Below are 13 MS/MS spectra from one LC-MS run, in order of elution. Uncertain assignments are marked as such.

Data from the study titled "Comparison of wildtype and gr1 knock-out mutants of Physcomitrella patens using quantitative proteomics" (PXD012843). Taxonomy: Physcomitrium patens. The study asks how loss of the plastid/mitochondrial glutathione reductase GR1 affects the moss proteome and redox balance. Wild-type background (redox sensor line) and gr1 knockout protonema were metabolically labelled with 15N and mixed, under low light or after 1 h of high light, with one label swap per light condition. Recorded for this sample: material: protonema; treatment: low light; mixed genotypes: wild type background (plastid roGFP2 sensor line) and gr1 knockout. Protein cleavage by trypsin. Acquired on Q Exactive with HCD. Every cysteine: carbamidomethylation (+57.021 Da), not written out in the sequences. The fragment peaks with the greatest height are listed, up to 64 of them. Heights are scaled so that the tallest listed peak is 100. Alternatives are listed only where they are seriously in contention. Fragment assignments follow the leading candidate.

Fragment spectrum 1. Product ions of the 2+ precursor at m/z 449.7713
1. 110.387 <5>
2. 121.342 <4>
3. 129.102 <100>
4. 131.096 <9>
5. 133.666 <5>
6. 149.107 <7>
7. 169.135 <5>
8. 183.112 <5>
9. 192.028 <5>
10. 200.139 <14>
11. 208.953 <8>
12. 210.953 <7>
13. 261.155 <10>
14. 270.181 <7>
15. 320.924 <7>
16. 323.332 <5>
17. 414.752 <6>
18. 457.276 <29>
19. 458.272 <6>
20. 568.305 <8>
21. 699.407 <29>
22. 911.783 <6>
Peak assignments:
129.102	y1-H2O
457.276	y5
699.407	y7
200.139	b2
261.155	y3
568.305	y6-H2O
183.112	b2-NH3
Candidate: AKLEPVGGK
Confidence in the match: 0.80

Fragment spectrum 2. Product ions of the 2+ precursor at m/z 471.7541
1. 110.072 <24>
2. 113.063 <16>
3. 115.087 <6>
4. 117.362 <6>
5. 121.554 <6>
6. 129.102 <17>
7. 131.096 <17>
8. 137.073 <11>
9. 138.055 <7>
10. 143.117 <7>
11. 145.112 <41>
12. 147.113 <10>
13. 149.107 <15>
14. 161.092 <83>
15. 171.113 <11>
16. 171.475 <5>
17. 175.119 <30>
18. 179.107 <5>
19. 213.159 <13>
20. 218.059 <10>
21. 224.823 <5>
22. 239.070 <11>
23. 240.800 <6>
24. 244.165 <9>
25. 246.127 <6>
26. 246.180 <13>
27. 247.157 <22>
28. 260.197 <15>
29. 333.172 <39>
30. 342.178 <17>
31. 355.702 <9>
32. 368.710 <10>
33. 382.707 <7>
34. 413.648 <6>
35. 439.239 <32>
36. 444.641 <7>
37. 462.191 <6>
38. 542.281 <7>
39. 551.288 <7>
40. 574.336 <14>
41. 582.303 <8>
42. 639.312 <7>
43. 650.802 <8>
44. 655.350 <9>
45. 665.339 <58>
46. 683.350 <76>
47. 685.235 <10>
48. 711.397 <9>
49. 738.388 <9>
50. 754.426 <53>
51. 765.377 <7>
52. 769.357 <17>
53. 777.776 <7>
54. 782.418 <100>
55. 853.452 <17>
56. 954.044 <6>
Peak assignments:
782.418	b7
161.092	y2
683.350	b6
665.339	b6-H2O
754.426	a7
333.172	b6-H2O^2
342.178	b6^2
853.452	b8
171.113	int(VA)
655.350	a6
582.303	b5
382.707	b7-H2O^2
143.117	int(VA-CO)
Candidate: RPQEATVAA
Confidence in the match: 0.55

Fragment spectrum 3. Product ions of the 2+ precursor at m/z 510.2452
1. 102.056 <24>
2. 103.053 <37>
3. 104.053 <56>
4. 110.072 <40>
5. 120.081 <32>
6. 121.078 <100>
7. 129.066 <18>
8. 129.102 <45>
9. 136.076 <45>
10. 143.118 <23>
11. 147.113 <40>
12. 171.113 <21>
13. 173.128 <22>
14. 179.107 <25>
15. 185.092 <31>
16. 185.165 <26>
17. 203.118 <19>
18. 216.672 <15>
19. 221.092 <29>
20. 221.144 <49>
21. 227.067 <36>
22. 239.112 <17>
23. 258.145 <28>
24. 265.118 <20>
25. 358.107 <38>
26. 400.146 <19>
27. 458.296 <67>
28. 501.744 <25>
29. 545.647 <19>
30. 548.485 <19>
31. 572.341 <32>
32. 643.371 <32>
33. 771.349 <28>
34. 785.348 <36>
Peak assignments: no ion series assigned
Candidate: unassigned

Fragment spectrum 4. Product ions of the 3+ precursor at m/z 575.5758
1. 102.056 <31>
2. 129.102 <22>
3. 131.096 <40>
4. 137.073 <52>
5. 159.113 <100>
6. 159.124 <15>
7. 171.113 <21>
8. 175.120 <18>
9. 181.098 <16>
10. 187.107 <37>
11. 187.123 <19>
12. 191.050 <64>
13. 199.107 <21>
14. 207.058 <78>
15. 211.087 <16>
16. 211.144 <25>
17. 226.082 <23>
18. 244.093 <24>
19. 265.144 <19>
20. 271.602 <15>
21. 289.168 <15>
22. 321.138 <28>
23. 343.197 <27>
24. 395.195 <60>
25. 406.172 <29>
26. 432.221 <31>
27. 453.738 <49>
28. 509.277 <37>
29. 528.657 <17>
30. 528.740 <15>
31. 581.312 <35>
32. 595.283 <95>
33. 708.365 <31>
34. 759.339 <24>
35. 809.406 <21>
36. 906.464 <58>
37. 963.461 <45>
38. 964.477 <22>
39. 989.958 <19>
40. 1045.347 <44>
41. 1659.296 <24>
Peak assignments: no ion series assigned
Candidate: no confident match

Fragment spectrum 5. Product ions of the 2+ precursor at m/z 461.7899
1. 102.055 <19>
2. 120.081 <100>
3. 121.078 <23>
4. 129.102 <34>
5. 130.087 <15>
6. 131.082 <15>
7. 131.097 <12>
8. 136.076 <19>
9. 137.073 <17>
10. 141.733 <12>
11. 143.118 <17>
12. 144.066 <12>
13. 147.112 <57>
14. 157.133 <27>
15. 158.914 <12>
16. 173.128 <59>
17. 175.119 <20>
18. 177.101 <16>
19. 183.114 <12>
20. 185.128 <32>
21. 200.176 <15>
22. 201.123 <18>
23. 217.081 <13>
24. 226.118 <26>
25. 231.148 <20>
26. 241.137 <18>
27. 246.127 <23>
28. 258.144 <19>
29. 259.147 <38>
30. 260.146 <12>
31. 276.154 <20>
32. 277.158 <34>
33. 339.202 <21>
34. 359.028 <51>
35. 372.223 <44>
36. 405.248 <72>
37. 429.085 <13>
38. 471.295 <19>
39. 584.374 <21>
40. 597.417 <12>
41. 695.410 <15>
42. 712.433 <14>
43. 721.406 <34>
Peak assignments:
405.248	y8^2
147.112	y1
372.223	y4
129.102	y1-H2O
226.118	int(PGA)
584.374	y6
339.202	b3
471.295	y5
258.144	y3-NH3
201.123	y2-NH3
130.087	y1-NH3
695.410	y7-NH3
712.433	y7
Candidate: IPQLVPGAK
Confidence in the match: 0.98
Bonds covered: 6 of 8
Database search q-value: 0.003
Protein: Rieske domain-containing protein (LOC112284627, A0A2K1KBT6)
Residues whose order the peaks leave open: P6-A8

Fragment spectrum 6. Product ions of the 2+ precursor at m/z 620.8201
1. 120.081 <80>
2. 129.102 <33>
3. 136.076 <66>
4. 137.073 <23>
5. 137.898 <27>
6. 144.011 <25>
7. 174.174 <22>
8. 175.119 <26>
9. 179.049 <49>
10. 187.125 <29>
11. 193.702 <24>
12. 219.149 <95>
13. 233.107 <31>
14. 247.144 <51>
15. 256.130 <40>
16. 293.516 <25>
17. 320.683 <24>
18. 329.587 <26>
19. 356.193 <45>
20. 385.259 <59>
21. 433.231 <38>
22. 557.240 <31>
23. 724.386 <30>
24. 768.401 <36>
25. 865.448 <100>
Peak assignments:
865.448	y9
219.149	a2
120.081	imm(F)
385.259	y3
247.144	b2
356.193	y7^2
433.231	y9^2
768.401	y8
175.119	y1
Candidate: FVEPGPGGDPIR
Confidence in the match: 0.95
Bonds covered: 6 of 11
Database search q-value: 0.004
Protein: magnesium chelatase (LOC112287734, A0A2K1JYZ2)
Residues whose order the peaks leave open: F1-V2, P6-D9, P10-I11

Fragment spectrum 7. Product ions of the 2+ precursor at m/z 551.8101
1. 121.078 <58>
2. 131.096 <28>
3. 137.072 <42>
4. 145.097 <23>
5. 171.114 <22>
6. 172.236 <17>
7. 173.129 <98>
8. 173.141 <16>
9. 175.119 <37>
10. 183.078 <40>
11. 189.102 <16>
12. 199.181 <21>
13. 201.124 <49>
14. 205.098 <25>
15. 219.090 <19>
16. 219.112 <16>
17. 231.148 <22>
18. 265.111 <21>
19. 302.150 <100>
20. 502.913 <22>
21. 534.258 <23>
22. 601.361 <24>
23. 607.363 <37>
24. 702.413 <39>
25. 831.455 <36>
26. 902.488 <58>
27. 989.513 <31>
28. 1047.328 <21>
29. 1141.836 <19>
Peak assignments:
702.413	y6
175.119	y1
831.455	y7
989.513	y9
601.361	y5
171.114	b2
Candidate: LGTETLEALR
Confidence in the match: 0.95
Bonds covered: 6 of 9
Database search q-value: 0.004
Protein: Phosphoribulokinase/uridine kinase domain-containing protein (LOC112295507, A0A2K1J1B8)
Residues whose order the peaks leave open: L6-L9

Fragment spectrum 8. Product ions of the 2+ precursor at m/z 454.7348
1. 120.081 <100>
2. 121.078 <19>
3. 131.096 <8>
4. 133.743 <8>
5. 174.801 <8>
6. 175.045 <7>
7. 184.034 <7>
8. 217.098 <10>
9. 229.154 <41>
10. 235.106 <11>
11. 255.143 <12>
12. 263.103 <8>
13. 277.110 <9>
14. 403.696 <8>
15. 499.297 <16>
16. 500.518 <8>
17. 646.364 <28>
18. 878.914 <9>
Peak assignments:
120.081	imm(F)
646.364	y5
499.297	y4
255.143	y2-NH3
235.106	a2
263.103	b2
Candidate: FDFNLPR
Confidence in the match: 0.50

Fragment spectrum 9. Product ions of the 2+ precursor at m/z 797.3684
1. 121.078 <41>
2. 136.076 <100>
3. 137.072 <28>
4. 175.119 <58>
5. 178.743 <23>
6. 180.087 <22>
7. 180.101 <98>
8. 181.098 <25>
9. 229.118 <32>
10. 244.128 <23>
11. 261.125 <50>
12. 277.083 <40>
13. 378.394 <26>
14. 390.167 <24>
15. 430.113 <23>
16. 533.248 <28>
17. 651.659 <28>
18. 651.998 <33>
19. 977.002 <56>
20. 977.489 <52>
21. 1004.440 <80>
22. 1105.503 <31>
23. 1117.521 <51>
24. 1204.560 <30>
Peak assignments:
1004.440	y9
175.119	y1
1117.521	y10
261.125	b2
1204.560	y11
533.248	y4
390.167	b3
Candidate: IM[Oxidation]ESLGGDLEWGDR
Confidence in the match: 0.90
Bonds covered: 6 of 13
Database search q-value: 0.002
Protein: Ubiquinol oxidase (LOC112278476, A0A2K1IAY0)
Residues whose order the peaks leave open: I1-M2, G6-E10, W11-D13

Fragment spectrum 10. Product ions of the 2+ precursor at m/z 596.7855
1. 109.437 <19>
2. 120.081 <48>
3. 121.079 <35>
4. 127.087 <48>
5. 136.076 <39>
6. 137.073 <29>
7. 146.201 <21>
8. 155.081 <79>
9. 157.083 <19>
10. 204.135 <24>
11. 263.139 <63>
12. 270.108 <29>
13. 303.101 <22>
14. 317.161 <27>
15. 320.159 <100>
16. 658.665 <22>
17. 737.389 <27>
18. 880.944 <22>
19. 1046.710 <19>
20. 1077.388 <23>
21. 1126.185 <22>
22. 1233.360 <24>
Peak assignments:
155.081	b2
120.081	imm(F)
127.087	a2
137.073	b2-H2O
270.108	b3
317.161	y6-NH3^2
737.389	y7
204.135	y2
Candidate: GPDWSGLFEGK
Confidence in the match: 0.75

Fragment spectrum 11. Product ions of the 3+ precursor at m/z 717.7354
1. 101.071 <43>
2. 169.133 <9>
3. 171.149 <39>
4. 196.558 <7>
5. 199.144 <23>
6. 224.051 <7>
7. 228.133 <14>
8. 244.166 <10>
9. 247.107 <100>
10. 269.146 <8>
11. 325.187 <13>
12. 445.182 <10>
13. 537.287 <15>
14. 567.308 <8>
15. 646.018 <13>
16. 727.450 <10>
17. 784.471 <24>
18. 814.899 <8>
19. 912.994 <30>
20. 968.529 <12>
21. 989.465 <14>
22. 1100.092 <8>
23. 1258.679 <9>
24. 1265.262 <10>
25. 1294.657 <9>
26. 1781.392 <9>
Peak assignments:
101.071	imm(Q)
171.149	a2
912.994	y16^2
784.471	y7
199.144	b2
325.187	int(VQP)
968.529	y17-NH3^2
244.166	y2
727.450	y6
1258.679	y11
Candidate: VVQPVQLEMETLGDIVRPK
Confidence in the match: 0.90
Bonds covered: 6 of 18
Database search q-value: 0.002
Protein: Ubiquinol oxidase (LOC112278476, A0A2K1IAY0)
Residues whose order the peaks leave open: P4-E8, M9-L12, D14-R17, P18-K19

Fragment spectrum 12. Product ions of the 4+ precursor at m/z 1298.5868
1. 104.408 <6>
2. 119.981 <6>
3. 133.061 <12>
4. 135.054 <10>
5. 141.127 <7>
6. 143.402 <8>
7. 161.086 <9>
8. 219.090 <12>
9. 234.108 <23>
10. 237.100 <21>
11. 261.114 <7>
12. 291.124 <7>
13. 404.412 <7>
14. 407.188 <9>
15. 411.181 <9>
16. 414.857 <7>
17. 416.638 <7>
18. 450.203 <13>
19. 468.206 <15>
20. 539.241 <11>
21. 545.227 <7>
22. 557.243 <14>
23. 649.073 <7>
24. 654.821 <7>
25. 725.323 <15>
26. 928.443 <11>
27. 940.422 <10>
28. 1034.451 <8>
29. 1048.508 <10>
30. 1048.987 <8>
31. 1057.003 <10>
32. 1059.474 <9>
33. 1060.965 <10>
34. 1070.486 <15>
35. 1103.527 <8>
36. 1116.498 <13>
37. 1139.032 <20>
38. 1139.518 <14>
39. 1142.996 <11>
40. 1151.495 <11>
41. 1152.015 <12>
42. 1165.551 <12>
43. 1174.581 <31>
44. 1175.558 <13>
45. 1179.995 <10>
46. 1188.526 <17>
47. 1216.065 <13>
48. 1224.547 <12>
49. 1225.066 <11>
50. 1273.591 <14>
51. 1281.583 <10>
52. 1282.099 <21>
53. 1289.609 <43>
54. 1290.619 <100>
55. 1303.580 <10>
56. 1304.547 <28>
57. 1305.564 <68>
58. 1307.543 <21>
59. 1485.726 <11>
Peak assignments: no ion series assigned
Candidate: unassigned

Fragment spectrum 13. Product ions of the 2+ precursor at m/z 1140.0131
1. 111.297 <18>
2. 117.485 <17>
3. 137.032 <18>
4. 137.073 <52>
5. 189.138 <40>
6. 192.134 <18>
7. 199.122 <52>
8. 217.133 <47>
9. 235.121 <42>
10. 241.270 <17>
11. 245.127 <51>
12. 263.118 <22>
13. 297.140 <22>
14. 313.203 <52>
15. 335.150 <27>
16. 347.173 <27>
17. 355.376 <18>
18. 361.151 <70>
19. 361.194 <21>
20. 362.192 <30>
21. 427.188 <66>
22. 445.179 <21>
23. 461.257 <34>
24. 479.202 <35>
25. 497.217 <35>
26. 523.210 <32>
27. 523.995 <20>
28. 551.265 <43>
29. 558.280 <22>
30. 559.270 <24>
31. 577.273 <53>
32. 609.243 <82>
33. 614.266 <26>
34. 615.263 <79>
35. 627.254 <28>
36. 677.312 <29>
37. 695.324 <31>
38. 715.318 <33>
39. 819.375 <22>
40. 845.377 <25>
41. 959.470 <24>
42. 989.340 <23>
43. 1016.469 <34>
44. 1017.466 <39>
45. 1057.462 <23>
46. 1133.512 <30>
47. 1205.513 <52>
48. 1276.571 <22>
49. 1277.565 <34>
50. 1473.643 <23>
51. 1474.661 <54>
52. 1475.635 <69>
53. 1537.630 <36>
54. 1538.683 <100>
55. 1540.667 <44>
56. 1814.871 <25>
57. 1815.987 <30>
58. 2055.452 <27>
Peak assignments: no ion series assigned
Candidate: none found